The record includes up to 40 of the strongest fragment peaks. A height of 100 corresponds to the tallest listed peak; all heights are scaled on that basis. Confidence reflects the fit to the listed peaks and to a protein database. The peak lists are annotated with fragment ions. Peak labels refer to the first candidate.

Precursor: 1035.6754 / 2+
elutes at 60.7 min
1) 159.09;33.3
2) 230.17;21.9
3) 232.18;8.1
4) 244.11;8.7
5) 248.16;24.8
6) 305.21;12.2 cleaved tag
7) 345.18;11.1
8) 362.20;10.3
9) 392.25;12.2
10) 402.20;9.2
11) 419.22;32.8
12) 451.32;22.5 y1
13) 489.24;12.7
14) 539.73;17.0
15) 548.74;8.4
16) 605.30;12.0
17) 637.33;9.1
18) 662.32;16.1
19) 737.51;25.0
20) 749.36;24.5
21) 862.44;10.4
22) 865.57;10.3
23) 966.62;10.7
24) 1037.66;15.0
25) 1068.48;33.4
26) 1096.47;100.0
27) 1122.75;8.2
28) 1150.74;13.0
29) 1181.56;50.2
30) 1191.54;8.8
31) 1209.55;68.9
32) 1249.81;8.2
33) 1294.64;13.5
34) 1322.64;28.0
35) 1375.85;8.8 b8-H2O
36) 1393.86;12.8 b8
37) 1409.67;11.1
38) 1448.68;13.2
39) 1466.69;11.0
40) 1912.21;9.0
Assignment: [TMTpro]-GQVVTK[TMTpro]TALLK[TMTpro] (low); or VK[TMTpro]QTK[TMTpro]EALLK[TMTpro] (very low)
The evidence is split between these peptides.

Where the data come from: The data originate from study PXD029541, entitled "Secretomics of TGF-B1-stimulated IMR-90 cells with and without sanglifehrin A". This sample is of Homo sapiens origin. Sample conditions: strain: IMR-90; material: lung fibroblast culture supernatant (secretome); method: TMT multiplexed, Orbitrap Fusion Lumos; extract: tryptic peptides. Cleavage enzyme: trypsin.